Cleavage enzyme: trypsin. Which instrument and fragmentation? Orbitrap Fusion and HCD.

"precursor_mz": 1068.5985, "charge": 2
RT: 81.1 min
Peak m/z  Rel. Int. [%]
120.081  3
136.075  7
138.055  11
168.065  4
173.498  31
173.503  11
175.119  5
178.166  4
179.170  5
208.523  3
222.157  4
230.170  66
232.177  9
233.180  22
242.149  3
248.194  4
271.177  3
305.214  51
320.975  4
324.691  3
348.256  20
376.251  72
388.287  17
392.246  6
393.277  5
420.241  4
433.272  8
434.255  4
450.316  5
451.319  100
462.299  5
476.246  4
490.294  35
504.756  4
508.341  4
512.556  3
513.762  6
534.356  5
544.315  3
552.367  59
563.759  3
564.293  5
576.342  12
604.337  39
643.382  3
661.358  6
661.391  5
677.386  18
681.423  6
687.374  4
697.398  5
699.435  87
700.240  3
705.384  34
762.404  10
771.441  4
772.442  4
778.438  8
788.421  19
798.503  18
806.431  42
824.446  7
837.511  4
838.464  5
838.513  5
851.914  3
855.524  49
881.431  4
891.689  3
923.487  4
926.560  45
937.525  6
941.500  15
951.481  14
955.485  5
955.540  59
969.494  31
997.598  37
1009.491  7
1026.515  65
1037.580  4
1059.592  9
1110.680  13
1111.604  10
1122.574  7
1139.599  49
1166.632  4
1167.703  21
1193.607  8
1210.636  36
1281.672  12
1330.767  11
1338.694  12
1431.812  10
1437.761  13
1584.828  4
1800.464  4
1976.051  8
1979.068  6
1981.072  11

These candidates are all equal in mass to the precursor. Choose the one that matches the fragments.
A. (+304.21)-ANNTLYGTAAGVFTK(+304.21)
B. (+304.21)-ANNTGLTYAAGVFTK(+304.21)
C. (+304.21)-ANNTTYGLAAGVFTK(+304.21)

C.

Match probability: 0.99
Fragment assignments:
  120.081 imm. F
  136.075 imm. Y
  242.149 int GLA
  305.214 tag ion
  348.256 a1
  376.251 b1
  451.319 y1
  462.299 a2
  490.294 b2
  534.356 y2-H2O
  552.367 y2
  576.342 a3
  604.337 b3
  677.386 a4
  681.423 y3-H2O
  687.374 b4-H2O
  699.435 y3
  705.384 b4
  778.438 a5
  788.421 b5-H2O
  798.503 y4
  806.431 b5
  837.511 y5-H2O
  855.524 y5
  926.560 y6
  941.500 a6
  951.481 b6-H2O
  969.494 b6
  997.598 y7
  1009.491 b7-NH3
  1026.515 b7
  1059.592 p-H2O++
  1110.680 y8
  1111.604 a8
  1122.574 b8-NH3
  1139.599 b8
  1167.703 y9
  1193.607 b9-NH3
  1210.636 b9
  1281.672 b10
  1330.767 y10
  1338.694 b11
  1431.812 y11
  1437.761 b12
  1584.828 b13